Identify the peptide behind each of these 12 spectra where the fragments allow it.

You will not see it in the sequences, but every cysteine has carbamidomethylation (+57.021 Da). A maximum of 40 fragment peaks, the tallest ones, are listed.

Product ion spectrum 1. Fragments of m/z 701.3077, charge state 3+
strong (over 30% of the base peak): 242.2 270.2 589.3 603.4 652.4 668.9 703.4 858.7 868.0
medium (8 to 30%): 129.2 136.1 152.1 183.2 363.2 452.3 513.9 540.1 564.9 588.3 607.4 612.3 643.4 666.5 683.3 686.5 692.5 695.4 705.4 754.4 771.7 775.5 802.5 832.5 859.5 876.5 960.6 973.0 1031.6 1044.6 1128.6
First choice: S(+79.97)SLPLDHGSPAQENPESEK [0.55] / SS(+79.97)LPLDHGSPAQENPESEK [0.30] / SSLPLDHGS(+79.97)PAQENPESEK [0.10]
The site of the modification is ambiguous.
Ion assignments (first sequence): 363.2 = y3, 589.3 = y5, 703.4 = y6, 832.5 = y7, 960.6 = y8, 1031.6 = y9, 1128.6 = y10, 564.9 = y10++, 705.4 = y13++, 868.0 = y16++, 129.2 = y1-H2O, 686.5 = y6-NH3, 270.2 = b3-H3PO4, 876.5 = b9-H3PO4, 1044.6 = b11-H3PO4, 668.9 = prec-H3PO4+++, 695.4 = prec-H2O+++

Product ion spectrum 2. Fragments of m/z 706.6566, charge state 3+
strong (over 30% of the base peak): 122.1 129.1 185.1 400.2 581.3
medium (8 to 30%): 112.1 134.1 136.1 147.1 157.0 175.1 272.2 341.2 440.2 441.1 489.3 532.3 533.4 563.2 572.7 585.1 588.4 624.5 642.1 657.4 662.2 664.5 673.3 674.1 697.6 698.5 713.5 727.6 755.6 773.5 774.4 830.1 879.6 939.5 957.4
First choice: unidentified

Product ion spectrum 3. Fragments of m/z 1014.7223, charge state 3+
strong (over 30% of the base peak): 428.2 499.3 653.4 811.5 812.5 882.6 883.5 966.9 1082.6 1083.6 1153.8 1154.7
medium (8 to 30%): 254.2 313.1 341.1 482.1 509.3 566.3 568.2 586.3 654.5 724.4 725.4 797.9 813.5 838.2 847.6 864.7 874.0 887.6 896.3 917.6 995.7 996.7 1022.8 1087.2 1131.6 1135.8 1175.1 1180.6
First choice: DS(+79.97)QDASAEQS(+79.97)DHDDEVASLASASGGFGTK [0.70] / DSQDAS(+79.97)AEQS(+79.97)DHDDEVASLASASGGFGTK [0.20]
The site of the modification is ambiguous.
Ion assignments (first sequence): 509.3 = y5, 566.3 = y6, 653.4 = y7, 724.4 = y8, 811.5 = y9, 882.6 = y10, 995.7 = y11, 1082.6 = y12, 1153.8 = y13, 966.9 = y20-H3PO4++, 313.1 = b3-H3PO4, 428.2 = b4-H3PO4, 499.3 = b5-H3PO4, 586.3 = b6-H3PO4, 654.5 = y7 13C, 812.5 = y9 13C, 883.5 = y10 13C, 996.7 = y11 13C, 1083.6 = y12 13C, 1154.7 = y13 13C

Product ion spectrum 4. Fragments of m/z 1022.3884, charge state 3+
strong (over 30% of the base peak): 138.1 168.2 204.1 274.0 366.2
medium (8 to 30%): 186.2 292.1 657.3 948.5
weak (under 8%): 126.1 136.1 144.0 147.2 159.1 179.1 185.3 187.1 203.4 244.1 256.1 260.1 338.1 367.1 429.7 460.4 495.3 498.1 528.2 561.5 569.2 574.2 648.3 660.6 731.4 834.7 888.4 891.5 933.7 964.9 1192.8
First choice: no peptide assigned

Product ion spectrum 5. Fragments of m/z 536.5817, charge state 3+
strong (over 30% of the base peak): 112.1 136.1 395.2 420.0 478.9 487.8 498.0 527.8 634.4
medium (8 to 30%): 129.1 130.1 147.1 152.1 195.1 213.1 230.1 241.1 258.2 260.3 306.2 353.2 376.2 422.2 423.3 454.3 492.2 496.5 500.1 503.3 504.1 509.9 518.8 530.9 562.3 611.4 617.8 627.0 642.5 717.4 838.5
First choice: QEESES(+79.97)PVERPLK [0.98]
Explained intensity: 28% | Backbone bonds with an ion: 7 of 12
Ion assignments: 147.1 = y1, 260.3 = y2, 642.5 = y5, 838.5 = y7, 420.0 = y7++, 503.3 = y8++, 611.4 = y10++, 258.2 = b2, 129.1 = y1-H2O, 454.3 = y8-H3PO4++, 518.8 = y9-H3PO4++, 562.3 = y10-H3PO4++, 241.1 = b2-NH3, 230.1 = a2, 504.1 = prec-H3PO4+++, 530.9 = prec-H2O+++

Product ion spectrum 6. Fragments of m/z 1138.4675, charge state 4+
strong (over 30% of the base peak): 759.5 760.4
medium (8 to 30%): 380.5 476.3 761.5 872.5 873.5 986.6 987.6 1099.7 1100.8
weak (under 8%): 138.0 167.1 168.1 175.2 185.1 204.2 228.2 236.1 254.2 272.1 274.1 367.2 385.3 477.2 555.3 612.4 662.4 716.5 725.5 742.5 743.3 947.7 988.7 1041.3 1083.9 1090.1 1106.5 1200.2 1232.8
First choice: no confident match

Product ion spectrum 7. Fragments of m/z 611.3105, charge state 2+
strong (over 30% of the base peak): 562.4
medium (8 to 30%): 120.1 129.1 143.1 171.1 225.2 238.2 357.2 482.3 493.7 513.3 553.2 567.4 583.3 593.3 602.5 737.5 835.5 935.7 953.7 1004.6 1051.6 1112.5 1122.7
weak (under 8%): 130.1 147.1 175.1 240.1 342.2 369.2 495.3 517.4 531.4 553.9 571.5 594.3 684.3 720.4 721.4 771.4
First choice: VASETS(+79.97)PLPLK [0.75] / VASET(+79.97)SPLPLK [0.15] / VAS(+79.97)ETSPLPLK [0.10]
The site of the modification is ambiguous.
Ion assignments (first sequence): 147.1 = y1, 357.2 = y3, 567.4 = y5, 835.5 = y7, 1051.6 = y9, 1122.7 = y10, 171.1 = b2, 129.1 = y1-H2O, 737.5 = y7-H3PO4, 953.7 = y9-H3PO4, 517.4 = y9-H2O++, 240.1 = b3-H2O, 369.2 = b4-H2O, 143.1 = a2, 562.4 = prec-H3PO4++, 602.5 = prec-H2O++

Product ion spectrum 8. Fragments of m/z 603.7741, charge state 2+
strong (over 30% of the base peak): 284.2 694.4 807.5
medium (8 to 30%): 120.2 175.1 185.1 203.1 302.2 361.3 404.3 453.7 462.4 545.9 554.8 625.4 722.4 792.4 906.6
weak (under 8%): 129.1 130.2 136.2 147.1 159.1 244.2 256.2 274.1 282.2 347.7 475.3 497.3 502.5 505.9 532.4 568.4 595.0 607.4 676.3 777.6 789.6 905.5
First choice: DSVLS(+79.97)YTSVR [0.99]
Explained intensity: 80% | Backbone bonds with an ion: 6 of 9
Ion assignments: 361.3 = y3, 462.4 = y4, 625.4 = y5, 792.4 = y6, 905.5 = y7, 203.1 = b2, 302.2 = b3, 256.2 = y2-H2O, 607.4 = y5-H2O, 694.4 = y6-H3PO4, 347.7 = y6-H3PO4++, 807.5 = y7-H3PO4, 404.3 = y7-H3PO4++, 906.6 = y8-H3PO4, 497.3 = y9-H3PO4++, 185.1 = b2-H2O, 284.2 = b3-H2O, 175.1 = a2 or y1, 453.7 = y7++ or y8-H3PO4++, 554.8 = prec-H3PO4++, 595.0 = prec-H2O++, 136.2 = Y immonium

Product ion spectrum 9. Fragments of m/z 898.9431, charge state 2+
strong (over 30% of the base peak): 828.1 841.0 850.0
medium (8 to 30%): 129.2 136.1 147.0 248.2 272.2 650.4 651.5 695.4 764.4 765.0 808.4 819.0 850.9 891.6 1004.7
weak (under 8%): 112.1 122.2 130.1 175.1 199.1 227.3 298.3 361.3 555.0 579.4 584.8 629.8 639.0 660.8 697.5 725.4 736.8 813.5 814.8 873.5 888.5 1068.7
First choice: TS(+79.97)PGRVDLPGSSTTLTK [0.90] / T(+79.97)SPGRVDLPGSSTTLTK [0.05]
The site of the modification is ambiguous.
Explained intensity: 44% | Backbone bonds with an ion: 8 of 16
Ion assignments (first sequence): 147.0 = y1, 248.2 = y2, 361.3 = y3, 650.4 = y6, 891.6 = y9, 1004.7 = y10, 765.0 = y15++, 579.4 = b5, 129.2 = y1-H2O, 873.5 = y9-H2O, 695.4 = b7-H3PO4, 808.4 = b8-H3PO4, 888.5 = b8-H2O, 850.0 = prec-H3PO4++

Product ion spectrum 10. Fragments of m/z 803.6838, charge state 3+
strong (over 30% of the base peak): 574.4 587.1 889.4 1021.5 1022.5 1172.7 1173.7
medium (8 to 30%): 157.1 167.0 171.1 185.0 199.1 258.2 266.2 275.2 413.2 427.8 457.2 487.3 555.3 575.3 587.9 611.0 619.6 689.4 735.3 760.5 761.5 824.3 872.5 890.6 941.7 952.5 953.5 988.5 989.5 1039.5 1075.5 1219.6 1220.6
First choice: ACRS(+79.97)PTAQSPTPSVEADSPDQK [0.95]
Explained intensity: 70% | Backbone bonds with an ion: 13 of 21
Ion assignments: 275.2 = y2, 487.3 = y4, 574.4 = y5, 689.4 = y6, 760.5 = y7, 889.4 = y8, 988.5 = y9, 1075.5 = y10, 1172.7 = y11, 587.1 = y11++, 555.3 = b4, 824.3 = b7, 952.5 = b8, 1039.5 = b9, 619.6 = b11++, 258.2 = y2-NH3, 872.5 = y8-NH3, 457.2 = b4-H3PO4, 735.3 = b6-H2O, 427.8 = b8-H3PO4++, 1021.5 = b9-H2O, 1219.6 = b11-H2O, 575.3 = y5 13C, 761.5 = y7 13C, 890.6 = y8 13C, 989.5 = y9 13C, 1220.6 = b11-H2O 13C

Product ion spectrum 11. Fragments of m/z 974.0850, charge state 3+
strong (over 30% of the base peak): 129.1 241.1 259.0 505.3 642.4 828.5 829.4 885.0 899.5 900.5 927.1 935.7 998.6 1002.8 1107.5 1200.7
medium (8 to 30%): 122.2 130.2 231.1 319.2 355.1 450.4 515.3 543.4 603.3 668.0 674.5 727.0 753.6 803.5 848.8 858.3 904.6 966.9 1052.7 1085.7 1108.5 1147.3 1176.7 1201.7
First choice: unassigned

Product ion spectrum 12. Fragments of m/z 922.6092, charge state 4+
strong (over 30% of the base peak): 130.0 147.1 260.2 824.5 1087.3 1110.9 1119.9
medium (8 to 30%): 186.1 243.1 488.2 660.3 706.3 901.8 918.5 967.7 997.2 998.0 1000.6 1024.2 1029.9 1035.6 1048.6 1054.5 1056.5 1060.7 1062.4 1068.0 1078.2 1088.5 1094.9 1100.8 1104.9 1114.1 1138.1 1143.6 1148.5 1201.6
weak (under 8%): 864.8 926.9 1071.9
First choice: TRDDGDEEGLLTHS(+79.97)EEELEHS(+79.97)QDTDADDGALQ [0.40] / TRDDGDEEGLLTHS(+79.97)EEELEHSQDT(+79.97)DADDGALQ [0.20] / TRDDGDEEGLLT(+79.97)HSEEELEHS(+79.97)QDTDADDGALQ [0.15] / TRDDGDEEGLLT(+79.97)HSEEELEHSQDT(+79.97)DADDGALQ [0.10]
The site of the modification is ambiguous.
Ion assignments (first sequence): 147.1 = y1, 260.2 = y2, 1148.5 = y11, 1048.6 = y27+++, 488.2 = b4, 660.3 = b6, 1088.5 = b10, 1201.6 = b11, 1000.6 = b25+++, 1024.2 = b26+++, 1100.8 = b28+++, 1119.9 = b29+++, 1143.6 = b30+++, 243.1 = y2-NH3, 1087.3 = b29-H3PO4+++, 1110.9 = b30-H3PO4+++, 130.0 = b2++ or y1-NH3

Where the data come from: Sample source (organism): Homo sapiens. The spectra were recorded on Orbitrap Fusion Lumos. Fragments were measured at unit resolution, so match them within 0.5 m/z.